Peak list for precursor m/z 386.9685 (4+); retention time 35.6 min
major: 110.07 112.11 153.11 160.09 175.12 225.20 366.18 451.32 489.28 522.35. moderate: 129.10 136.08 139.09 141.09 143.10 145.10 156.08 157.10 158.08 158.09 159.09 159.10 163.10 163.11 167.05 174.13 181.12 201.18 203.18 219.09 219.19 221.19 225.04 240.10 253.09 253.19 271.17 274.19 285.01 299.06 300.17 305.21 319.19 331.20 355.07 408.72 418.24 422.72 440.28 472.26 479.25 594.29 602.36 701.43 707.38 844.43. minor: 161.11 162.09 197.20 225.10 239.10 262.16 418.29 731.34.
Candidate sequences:
1) IDHIIDHVIASGVR [99%]
Mods: none | Chemical formula: C68H113N21O20 | Order not fixed by the main ion series: I1-H3, I4-D6, S11-G12
Marked peaks: y1+ = 175.12 | y2+ = 274.19 | y4+ = 418.24 | y5+ = 489.28 | y6+ = 602.36 | y7+ = 701.43 | b3+ = 366.18 | b6+ = 707.38 | b7+ = 844.43 | b7++ = 422.72 | b8++ = 472.26 | y1-NH3+ = 158.09 | H immonium = 110.07

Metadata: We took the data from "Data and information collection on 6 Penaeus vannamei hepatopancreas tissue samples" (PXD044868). The sample under study is from Penaeus vannamei. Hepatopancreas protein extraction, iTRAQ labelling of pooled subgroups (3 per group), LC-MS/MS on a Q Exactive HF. Sample details: material: hepatopancreas; treatment: white spot syndrome virus infection; time: 12 h post infection. For digestion, trypsin was used. The instrument used was Q Exactive HF.